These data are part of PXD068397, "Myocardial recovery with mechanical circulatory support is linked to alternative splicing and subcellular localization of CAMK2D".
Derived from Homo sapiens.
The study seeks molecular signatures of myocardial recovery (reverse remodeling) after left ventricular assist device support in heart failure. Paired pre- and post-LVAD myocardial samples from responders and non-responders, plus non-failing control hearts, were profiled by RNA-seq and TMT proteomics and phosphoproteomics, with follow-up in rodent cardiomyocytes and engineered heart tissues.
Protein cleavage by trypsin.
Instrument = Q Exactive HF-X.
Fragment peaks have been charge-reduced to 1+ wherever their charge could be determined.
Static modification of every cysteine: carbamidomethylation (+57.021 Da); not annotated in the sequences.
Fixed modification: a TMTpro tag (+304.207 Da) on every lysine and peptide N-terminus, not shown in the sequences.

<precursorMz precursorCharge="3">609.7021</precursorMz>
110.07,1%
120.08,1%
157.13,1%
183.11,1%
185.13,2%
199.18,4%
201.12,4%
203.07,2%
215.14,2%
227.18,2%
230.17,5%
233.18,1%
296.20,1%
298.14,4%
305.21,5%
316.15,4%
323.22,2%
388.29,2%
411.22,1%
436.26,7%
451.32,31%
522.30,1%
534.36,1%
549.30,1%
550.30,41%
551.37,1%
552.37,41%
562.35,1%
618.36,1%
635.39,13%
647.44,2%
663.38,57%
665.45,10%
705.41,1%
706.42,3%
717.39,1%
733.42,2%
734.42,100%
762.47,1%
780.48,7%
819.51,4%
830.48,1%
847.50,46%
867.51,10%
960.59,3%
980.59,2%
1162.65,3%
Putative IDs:
* MNIALLSDLTK [99%]
Modified residues: only the fixed ones | Elemental formula: C69[13C]14H145N15[15N]4O23S | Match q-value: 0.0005 | From protein: Thioredoxin-dependent peroxide reductase, mitochondrial (PRDX3, P30048) | Position in protein: 156-166 | Organism: Homo sapiens | Measured neutral mass: 1826.084 Da | Peptide ends: one end was not made by the enzyme
Assigned peaks:
157.13  IA-CO internal
183.11  LS-H2O internal
185.13  IA internal
199.18  LL-CO internal
201.12  LS internal
203.07  SD internal
215.14  LT internal
227.18  LL internal
298.14  LSD-H2O internal
305.21  intact tag
316.15  LSD internal
436.26  b1
451.32  y1
522.30  a2
534.36  y2-H2O
550.30  b2
552.37  y2
635.39  a3
647.44  y3-H2O
663.38  b3
665.45  y3
706.42  a4
717.39  b4-NH3
734.42  b4
762.47  y4-H2O
780.48  y4
819.51  a5
830.48  b5-NH3
847.50  b5
867.51  y5
960.59  b6
980.59  y6
1162.65  b8